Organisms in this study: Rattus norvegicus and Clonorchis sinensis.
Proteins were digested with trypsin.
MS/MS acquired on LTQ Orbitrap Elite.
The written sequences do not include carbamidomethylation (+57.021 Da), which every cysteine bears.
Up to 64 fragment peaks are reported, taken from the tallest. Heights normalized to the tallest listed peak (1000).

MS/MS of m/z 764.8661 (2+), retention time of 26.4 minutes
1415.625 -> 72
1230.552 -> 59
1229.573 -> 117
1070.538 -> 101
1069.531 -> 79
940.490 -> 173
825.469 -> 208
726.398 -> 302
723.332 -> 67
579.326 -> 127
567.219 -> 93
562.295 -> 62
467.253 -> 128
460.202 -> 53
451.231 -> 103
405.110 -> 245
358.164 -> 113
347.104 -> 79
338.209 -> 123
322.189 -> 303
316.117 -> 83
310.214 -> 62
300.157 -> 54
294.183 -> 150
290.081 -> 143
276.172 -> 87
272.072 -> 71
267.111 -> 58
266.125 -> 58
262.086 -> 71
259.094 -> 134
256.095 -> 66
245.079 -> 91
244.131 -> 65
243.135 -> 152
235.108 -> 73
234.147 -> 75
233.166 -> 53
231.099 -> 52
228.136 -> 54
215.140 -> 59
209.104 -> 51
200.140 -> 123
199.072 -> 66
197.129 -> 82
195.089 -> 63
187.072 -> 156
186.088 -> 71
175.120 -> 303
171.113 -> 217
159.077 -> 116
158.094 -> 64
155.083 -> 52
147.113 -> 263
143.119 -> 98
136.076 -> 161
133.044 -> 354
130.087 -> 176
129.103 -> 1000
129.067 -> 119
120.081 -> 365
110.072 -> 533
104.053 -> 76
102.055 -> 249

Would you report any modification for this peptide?
No, none to report.

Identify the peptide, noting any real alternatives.
IGECEDVFKEFR
ID confidence: almost certain, 99%

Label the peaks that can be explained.
- immonium F, 120.081
- immonium C(cam), 133.044
- y2, 322.189
- y1, 175.120
- y5, 726.398
- immonium E, 102.055
- CED internal, 405.110
- b2, 171.113
- y6, 825.469
- y7, 940.490
- y4, 579.326
- y9, 1229.573
- y3, 451.231
- y8 isotope, 1070.538
- a2, 143.119
- GEC internal, 347.104
- y8, 1069.531
- y11, 1415.625
- y1-NH3, 158.094
- y4-NH3, 562.295
- b3, 300.157

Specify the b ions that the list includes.
b2 and b3.